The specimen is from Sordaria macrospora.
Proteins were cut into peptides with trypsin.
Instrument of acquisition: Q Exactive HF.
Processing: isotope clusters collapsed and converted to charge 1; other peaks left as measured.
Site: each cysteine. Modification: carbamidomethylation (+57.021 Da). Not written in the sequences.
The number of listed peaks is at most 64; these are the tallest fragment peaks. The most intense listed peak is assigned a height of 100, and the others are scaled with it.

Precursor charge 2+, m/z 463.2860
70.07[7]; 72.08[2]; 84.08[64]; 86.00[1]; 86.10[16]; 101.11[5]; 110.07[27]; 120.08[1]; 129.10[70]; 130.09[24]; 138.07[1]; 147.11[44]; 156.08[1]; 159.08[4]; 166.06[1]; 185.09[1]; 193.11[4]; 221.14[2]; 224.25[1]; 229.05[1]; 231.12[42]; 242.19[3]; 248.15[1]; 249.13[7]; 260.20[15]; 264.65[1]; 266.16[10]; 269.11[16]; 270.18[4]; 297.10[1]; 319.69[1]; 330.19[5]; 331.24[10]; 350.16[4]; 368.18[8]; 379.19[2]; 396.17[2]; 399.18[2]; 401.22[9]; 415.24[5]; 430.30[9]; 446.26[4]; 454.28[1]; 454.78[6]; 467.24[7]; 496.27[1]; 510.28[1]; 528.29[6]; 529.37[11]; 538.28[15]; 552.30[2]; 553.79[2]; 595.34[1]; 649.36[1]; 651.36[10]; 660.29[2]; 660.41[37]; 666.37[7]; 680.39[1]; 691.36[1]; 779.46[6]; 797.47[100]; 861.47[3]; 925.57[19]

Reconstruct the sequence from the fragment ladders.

The precursor's neutral mass is 924.557 Da, given m/z 463.2860 and charge 2+.

y series read C-terminus first; origin at water plus a proton (19.018):
y1 147.11: +128.09 = K
y2 260.20: +113.09 = L/I
y3 331.24: +71.04 = A
y4 430.30: +99.06 = V
y5 529.37: +99.07 = V
y6 660.41: +131.04 = M
y7 797.47: +137.06 = H
The last y ion falls 128.09 short of MH+, which corresponds to K

b series, read from the N-terminus, starting from a proton (1.007):
b2 266.16: +265.15 = perhaps H + K (order unknown)
b4 496.27: +230.11 = perhaps E + T, or M + V (order unknown)
b5 595.34: +99.07 = V
b6 666.37: +71.03 = A
b7 779.46: +113.09 = L/I
End of the b ladder to MH+ - H2O: 128.09 = K

Match: KHMVVALK, calculated mass 924.558 Da. Note that the steps do not separate L from I.

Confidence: 99%
Peaks accounted for: 147.11: y1, 260.20: y2, 331.24: y3, 430.30: y4, 529.37: y5, 660.41: y6, 797.47: y7, 266.16: b2, 496.27: b4, 595.34: b5, 666.37: b6, 779.46: b7, 129.10: y1-H2O, 130.09: y1-NH3, 242.19: y2-H2O, 248.15: b2-H2O, 249.13: b2-NH3, 379.19: b3-H2O, 649.36: b6-NH3, 101.11: a1, 454.28: precursor-H2O^2+, 454.78: precursor-NH3^2+, 925.57: precursor, 269.11: int. HM, 270.18: int. VVA, 330.19: int. MVV, 368.18: int. HMV, 401.22: int. MVVA, 467.24: int. HMVV, 72.08: imm(V), 84.08: imm(K-NH3), 86.10: imm(L/I), 110.07: imm(H)